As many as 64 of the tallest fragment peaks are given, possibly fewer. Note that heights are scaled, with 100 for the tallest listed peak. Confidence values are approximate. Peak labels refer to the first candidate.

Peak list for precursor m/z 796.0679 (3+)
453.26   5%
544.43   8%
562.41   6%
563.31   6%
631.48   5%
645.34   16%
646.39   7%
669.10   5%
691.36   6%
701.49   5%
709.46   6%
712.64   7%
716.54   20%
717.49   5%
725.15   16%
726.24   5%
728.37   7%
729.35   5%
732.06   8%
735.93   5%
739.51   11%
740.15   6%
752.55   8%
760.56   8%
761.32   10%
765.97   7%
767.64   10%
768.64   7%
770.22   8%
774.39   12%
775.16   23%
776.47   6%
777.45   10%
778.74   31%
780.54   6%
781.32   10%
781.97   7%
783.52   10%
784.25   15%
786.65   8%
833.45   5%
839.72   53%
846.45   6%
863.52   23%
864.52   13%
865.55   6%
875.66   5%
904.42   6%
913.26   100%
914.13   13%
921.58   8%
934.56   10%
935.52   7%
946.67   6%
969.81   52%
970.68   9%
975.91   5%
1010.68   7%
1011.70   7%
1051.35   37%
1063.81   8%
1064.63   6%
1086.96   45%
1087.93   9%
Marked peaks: 562.41 is b5, 691.36 is b6-H2O, 709.46 is b6, 732.06 is y15^2+, 767.64 is y16^2+, 777.45 is b15^2+, 833.45 is y9, 839.72 is y18^2+, 913.26 is y19^2+, 969.81 is y20^2+, 1051.35 is y21^2+, 1086.96 is y22^2+
Possible identities:
- TLAYLFSGAQTAEAEASSGGAAK(+57.02)K (confidence 20%)
- TLAYLFSGAQTAE(+57.02)AEASSGGAAKK (confidence 10%)
The site of the modification is ambiguous.
Neutral mass: 2385.182 Da

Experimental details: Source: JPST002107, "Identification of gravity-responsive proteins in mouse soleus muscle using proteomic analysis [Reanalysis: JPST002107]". The sample originates from Mus musculus. Experimental condition: strain: C57BL/6J; material: soleus muscle; treatment: hypergravity. enzyme=trypsin. Measured on LTQ Orbitrap Elite. Fragment tolerance: 0.5 m/z.